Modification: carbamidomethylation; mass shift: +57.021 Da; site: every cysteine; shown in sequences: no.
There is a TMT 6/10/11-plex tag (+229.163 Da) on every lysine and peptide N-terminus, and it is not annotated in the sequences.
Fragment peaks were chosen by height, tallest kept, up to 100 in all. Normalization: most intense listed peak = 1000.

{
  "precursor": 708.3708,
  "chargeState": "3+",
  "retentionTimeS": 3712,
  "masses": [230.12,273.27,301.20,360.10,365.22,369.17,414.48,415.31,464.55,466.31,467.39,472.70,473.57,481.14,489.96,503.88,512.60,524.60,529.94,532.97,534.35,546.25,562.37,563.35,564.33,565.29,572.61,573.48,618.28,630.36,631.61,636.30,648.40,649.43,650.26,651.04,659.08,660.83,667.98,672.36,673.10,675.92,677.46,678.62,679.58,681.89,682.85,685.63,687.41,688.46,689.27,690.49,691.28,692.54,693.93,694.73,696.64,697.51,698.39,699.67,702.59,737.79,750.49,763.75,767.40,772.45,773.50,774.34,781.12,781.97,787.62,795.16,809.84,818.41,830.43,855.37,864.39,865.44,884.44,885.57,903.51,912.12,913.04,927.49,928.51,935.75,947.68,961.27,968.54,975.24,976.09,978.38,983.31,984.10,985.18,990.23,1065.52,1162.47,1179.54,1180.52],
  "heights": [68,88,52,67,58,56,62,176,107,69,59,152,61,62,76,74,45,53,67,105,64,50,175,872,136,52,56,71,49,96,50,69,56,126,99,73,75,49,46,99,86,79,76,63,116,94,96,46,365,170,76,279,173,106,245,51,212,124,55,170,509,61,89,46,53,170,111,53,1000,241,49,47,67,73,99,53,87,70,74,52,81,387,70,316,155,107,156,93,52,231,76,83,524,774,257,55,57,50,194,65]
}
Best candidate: ANFSTNNSNPGARPPPPR (0.99)
Mods: only the fixed ones
Bond coverage: 13 of 17
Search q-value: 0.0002
Protein: Activated CDC42 kinase 1 (TNK2, Q07912)
Taxon: Homo sapiens
Neutral mass: 2122.091 Da
Interpreted peaks:
- b13 2+, 781.12
- y5, 563.35
- precursor-H2O 3+, 702.59
- y17 2+, 912.12
- y13 2+, 687.41
- b12-H2O 2+, 693.93
- b17 2+, 975.24
- b9, 1179.54
- b2, 415.31
- b3, 562.37
- y9 2+, 472.70
- y5 iso1, 564.33
- b4, 649.43
- y8-NH3, 830.43
- b5, 750.49
- a1, 273.27
- b6, 864.39
- b7, 978.38
- y11 2+, 573.48
- y4, 466.31
- y10 2+, 529.94
- b9 iso1, 1180.52
- a3, 534.35
- b8, 1065.52
- y3, 369.17
- b1, 301.20

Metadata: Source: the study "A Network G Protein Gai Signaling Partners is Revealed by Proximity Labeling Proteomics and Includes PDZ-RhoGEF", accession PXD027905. Sample species: Homo sapiens. Digested with trypsin. Spectra were recorded on Orbitrap Fusion using CID fragmentation. Fragment masses are of low resolution, good to about 0.5 m/z.